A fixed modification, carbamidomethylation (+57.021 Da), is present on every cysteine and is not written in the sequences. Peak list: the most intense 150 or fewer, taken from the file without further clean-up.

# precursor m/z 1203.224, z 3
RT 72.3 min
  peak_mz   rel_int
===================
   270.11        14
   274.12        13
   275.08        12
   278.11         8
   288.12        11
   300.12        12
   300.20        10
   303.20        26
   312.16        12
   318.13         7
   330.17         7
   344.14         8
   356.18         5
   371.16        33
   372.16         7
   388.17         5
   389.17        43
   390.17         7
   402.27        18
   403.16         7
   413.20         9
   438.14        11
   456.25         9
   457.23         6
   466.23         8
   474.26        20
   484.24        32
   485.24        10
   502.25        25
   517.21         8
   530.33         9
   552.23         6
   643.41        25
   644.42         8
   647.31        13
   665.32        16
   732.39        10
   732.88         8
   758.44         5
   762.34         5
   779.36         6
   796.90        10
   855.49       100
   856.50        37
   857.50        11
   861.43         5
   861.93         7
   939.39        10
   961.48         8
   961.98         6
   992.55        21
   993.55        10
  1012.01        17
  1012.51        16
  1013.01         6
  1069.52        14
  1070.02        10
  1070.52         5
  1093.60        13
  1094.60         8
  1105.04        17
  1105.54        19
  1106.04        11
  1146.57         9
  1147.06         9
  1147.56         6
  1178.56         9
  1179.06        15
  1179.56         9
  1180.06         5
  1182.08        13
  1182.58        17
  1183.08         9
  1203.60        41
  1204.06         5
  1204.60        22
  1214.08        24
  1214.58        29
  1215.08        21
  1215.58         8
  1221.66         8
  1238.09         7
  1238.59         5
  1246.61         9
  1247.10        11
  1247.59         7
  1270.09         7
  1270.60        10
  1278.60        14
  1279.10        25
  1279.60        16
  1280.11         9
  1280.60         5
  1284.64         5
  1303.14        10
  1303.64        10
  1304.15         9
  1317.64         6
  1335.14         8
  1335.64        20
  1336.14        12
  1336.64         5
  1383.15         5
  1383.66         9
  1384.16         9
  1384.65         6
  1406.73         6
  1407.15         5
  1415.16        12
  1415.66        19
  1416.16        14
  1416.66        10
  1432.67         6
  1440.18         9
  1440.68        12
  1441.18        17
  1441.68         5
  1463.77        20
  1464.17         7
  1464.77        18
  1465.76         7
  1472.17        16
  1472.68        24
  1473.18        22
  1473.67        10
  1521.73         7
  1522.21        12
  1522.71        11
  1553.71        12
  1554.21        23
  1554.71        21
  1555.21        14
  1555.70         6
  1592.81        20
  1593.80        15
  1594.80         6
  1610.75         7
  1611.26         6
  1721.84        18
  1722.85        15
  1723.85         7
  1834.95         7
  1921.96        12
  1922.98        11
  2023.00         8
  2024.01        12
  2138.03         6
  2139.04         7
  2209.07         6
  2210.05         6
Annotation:
  855.49 y8
  389.17 b4
  856.50 y8 M+1
  371.16 b4-H2O
  484.24 b5-H2O
  1214.58 y23²⁺ M+1
  303.20 y3
  1279.10 y24²⁺ M+1
  643.41 y6
  502.25 b5
  1472.68 y27²⁺ M+1
  1214.08 y23²⁺
  1554.21 y28²⁺ M+1
  1473.18 y27²⁺ M+2
  992.55 y9
  1554.71 y28²⁺ M+2
  1215.08 y23²⁺ M+2
  1592.81 y15
  1463.77 y14
  474.26 a5
  1335.64 y25²⁺ M+1
  1105.54 y21²⁺ M+1
  1415.66 y26²⁺ M+1
  1721.84 y16
  402.27 y4
  1464.77 y14 M+1
  1105.04 y21²⁺
  1182.58 y23-CH4SO²⁺ M+1
  1012.01 y19²⁺
  1441.18 y27-CH4SO²⁺ M+2
  1472.17 y27²⁺
  665.32 b6
  1279.60 y24²⁺ M+2
  1012.51 y19²⁺ M+1
  1179.06 y22²⁺ M+1
  1593.80 y15 M+1
  1722.85 y16 M+1
  1278.60 y24²⁺
  1555.21 y28²⁺ M+3
  1416.16 y26²⁺ M+2
  1069.52 y20²⁺
  270.11 b3-H2O
  647.31 b6-H2O
  1182.08 y23-CH4SO²⁺
  1093.60 y10
  274.12 internal-CL
  275.08 internal-NC
  1440.68 y27-CH4SO²⁺ M+1
  1553.71 y28²⁺
  1336.14 y25²⁺ M+2
  312.16 internal-DTL-H2O
  300.12 internal-TDT-H2O
  2024.01 y19 M+1
  1415.16 y26²⁺
  1921.96 y18
  288.12 b3
  438.14 internal-YNC
  857.50 y8 M+2
  1922.98 y18 M+1
  1106.04 y21²⁺ M+2
  993.55 y9 M+1
  1303.14 y25-CH4SO²⁺
  796.90 y15²⁺
  1473.67 y27²⁺ M+3
  485.24 b5-H2O M+1
  1416.66 y26²⁺ M+3
  939.39 b8
  1303.64 y25-CH4SO²⁺ M+1
  1070.02 y20²⁺ M+1
  732.39 y14²⁺
  1383.66 y26-CH4SO²⁺ M+1
  1179.56 y22²⁺ M+2
  1183.08 y23-CH4SO²⁺ M+2
  1178.56 y22²⁺
  1280.11 y24²⁺ M+3
  1384.16 y26-CH4SO²⁺ M+2
  456.25 internal-DLQV
  530.33 y5
  1440.18 y27-CH4SO²⁺
  517.21 internal-NCLE
  961.48 y18²⁺
  732.88 y14²⁺ M+1
  1215.58 y23²⁺ M+3
  2023.00 y19
  1221.66 y11
  1335.14 y25²⁺
  1094.60 y10 M+1
  278.11 internal-YN
  644.42 y6 M+1
  372.16 b4-H2O M+1
  1723.85 y16 M+2
  318.13 internal-TDT
  2139.04 y20 M+1
  390.17 b4 M+1
  861.93 y16²⁺ M+1
  403.16 internal-CLE
  330.17 internal-DTL
  1406.73 y13
  1013.01 y19²⁺ M+2
  961.98 y18²⁺ M+1
  779.36 b7
  1594.80 y15 M+2
  1384.65 y26-CH4SO²⁺ M+3
  2138.03 y20
  2209.07 y21
  1180.06 y22²⁺ M+3
  758.44 y7
  1383.15 y26-CH4SO²⁺
  861.43 y16²⁺
  1336.64 y25²⁺ M+3
  1070.52 y20²⁺ M+2
  1441.68 y27-CH4SO²⁺ M+3
  762.34 b7-NH3
  388.17 internal-NCL
Candidates, best first:
#1 ATDTLYNCLEAM(ox)ADTSLEEGGQQTHPDLQVGVK, near certain
Elemental formula: C150H239N41O58S2; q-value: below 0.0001; Protein: WH2 domain-containing protein (EHI_016130, C4MAN6)

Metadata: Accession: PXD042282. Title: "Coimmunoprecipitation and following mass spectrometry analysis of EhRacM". The sample under study is from Entamoeba histolytica HM-1:IMSS. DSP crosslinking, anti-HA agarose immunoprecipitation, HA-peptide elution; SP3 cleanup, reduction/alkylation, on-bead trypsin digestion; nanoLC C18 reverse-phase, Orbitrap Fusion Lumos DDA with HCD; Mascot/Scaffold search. Recorded for this sample: strain: HM-1:IMSS; material: trophozoites; genotype: empty vector (pEhEx-HA mock); treatment: DSP crosslinking; medium: BIS medium; extract: anti-HA co-immunoprecipitation eluate. Protein digestion was performed with trypsin. Acquisition instrument: Orbitrap Fusion Lumos.